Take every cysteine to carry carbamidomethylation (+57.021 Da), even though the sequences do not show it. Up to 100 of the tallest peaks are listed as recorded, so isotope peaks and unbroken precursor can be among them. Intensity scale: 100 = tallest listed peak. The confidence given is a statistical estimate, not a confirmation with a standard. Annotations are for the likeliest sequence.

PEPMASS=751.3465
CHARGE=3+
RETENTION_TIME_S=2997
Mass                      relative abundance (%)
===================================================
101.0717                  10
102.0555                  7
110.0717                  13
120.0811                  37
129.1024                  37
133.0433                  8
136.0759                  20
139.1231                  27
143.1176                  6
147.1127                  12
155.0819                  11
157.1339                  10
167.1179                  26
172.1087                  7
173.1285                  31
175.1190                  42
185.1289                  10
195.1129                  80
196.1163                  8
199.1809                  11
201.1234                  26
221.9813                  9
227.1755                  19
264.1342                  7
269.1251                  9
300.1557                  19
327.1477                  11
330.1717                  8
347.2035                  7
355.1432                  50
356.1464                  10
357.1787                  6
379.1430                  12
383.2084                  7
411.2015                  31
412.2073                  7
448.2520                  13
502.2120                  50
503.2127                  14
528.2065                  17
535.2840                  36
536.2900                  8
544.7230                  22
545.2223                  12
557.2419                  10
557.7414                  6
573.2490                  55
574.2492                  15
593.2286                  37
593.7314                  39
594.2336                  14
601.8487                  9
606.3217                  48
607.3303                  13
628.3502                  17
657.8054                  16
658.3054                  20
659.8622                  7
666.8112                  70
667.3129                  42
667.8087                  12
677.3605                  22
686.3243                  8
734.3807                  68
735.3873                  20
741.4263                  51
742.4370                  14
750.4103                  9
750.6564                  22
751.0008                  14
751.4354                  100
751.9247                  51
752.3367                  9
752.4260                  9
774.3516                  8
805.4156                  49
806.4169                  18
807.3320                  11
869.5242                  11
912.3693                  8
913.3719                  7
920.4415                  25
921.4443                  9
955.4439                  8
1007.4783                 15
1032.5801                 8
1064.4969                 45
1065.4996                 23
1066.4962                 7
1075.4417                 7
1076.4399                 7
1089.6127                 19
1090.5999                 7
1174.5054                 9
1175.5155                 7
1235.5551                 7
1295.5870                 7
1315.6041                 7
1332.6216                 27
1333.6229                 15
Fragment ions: 102.0555: imm. E | 120.0811: imm. F | 133.0433: imm. C(cam) | 155.0819: PG internal | 173.1285: LS-28 internal | 175.1190: y1 | 185.1289: a2 | 195.1129: b2-18 | 196.1163: b2-18+i | 201.1234: LS internal | 269.1251: PGN internal | 347.2035: y3 | 355.1432: b3-18 | 356.1464: b3-18+i | 379.1430: CFA internal | 448.2520: y4 | 502.2120: b4-18 | 503.2127: b4-18+i | 528.2065: PGNGSD internal | 535.2840: y5 | 536.2900: y5+i | 573.2490: b5-18 | 574.2492: b5-18+i | 606.3217: y6 | 607.3303: y6+i | 657.8054: y15-18(2+) | 658.3054: y15-17(2+) | 666.8112: y15(2+) | 667.3129: y15(2+)+i | 667.8087: y15(2+)+2i | 677.3605: y7 | 734.3807: y8 | 735.3873: y8+i | 805.4156: y9 | 806.4169: y9+i | 920.4415: y10 | 921.4443: y10+i | 1007.4783: y11 | 1064.4969: y12 | 1065.4996: y12+i | 1066.4962: y12+2i | 1235.5551: y14 | 1332.6216: y15 | 1333.6229: y15+i
Sequence: [Acetyl]-IGCFALSEPGNGSDAGAASTTAR (near certain)
Formula: C92H146N28O36S
Theoretical neutral mass: 2251.0175 Da
Error: +0.1 ppm
Explained intensity: 56%
Bond coverage: 13 of 22
Order not shown by the fragments: I1-E8, G10-N11, T21-A22

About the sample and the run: The biological source of the sample is Homo sapiens. The sample: material: liver tissue; method: LC-MS/MS, Q Exactive HF. The peptides result from digestion with trypsin. The spectra were recorded with HCD fragmentation.